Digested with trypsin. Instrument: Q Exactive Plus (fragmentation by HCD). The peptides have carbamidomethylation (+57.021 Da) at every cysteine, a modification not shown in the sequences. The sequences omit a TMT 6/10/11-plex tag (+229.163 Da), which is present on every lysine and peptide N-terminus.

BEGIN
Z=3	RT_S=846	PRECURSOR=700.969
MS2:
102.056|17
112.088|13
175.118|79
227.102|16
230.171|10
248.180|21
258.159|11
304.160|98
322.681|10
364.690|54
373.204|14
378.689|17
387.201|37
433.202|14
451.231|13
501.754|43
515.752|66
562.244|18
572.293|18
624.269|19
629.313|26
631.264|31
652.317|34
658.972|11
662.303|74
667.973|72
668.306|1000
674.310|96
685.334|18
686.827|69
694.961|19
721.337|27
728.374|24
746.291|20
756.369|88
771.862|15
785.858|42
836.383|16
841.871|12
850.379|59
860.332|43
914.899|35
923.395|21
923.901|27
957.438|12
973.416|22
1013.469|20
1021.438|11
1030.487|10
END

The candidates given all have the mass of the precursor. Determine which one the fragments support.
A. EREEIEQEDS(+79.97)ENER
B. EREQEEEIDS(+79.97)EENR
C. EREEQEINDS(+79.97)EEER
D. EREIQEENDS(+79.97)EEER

The answer is C. The b and y ion matches total 6 for A, 6 for B, 13 for C and 9 for D.

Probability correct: 99%
Fragment ions: 102.06 imm. E; 112.09 imm. R-NH3; 175.12 y1+; 230.17 tag ion; 258.16 b2++; 304.16 y2+; 322.68 b3++; 378.69 b4-NH3++; 387.20 b4++; 433.20 y3+; 451.23 b5++; 515.75 b6++; 562.24 y4+; 572.29 b7++; 629.31 b8++; 631.26 y5-H3PO4+; 668.31 precursor-H3PO4+++; 686.83 b9++; 694.96 precursor-H2O+++; 721.34 b10-H3PO4++; 746.29 y6-H3PO4+; 756.37 b4-NH3+; 785.86 b11-H3PO4++; 850.38 b12-H3PO4++; 860.33 y7-H3PO4+; 914.90 b13-H3PO4++; 973.42 y8-H3PO4+; 1013.47 b6-NH3+; 1030.49 b6+